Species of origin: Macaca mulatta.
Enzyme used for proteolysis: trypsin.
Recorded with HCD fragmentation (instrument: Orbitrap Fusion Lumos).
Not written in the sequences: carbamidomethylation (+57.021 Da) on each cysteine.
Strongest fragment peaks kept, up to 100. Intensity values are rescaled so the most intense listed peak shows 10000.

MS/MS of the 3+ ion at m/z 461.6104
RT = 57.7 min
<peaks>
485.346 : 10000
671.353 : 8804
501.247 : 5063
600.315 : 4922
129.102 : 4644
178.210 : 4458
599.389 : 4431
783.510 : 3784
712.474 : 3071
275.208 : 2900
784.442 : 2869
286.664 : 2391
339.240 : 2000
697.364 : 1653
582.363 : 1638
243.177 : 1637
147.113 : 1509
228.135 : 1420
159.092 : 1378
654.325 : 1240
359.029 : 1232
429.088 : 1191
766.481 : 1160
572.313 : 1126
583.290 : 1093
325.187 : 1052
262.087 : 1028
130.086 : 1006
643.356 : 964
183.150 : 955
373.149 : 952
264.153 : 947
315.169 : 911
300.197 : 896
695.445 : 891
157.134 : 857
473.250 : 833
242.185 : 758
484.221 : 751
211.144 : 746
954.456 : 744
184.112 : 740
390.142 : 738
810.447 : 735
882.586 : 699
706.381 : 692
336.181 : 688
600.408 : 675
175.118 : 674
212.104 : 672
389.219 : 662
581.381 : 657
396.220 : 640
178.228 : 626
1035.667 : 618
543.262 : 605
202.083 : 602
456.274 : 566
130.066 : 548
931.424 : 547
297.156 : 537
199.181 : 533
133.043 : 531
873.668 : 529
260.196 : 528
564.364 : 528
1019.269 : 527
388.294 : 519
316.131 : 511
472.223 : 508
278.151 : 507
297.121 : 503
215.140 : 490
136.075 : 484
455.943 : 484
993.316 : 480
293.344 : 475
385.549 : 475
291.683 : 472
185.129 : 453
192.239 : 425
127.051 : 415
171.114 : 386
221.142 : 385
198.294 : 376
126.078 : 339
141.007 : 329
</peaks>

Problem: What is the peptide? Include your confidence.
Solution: KGEWVALNPLKK, 99%

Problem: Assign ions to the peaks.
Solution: 147.113 is y1, 275.208 is y2, 388.294 is y3, 485.346 is y4, 243.177 is y4++, 599.389 is y5, 300.197 is y5++, 712.474 is y6, 783.510 is y7, 882.586 is y8, 315.169 is b3, 501.247 is b4, 600.315 is b5, 671.353 is b6, 336.181 is b6++, 784.442 is b7, 129.102 is y1-H2O, 130.086 is y1-NH3, 582.363 is y5-NH3, 291.683 is y5-NH3++, 695.445 is y6-NH3, 766.481 is y7-NH3, 297.156 is b3-H2O, 484.221 is b4-NH3, 583.290 is b5-NH3, 654.325 is b6-NH3, 473.250 is a4, 643.356 is a6, 157.134 is internal AL-CO, 171.114 is internal VA, 183.150 is internal PL-CO, 185.129 is internal AL, 211.144 is internal PL, 212.104 is internal NP, 228.135 is internal LN, 242.185 is internal LK, 316.131 is internal EW, 325.187 is internal LNP, 339.240 is internal PLK, 373.149 is internal GEW, 472.223 is internal GEWV, 159.092 is W immonium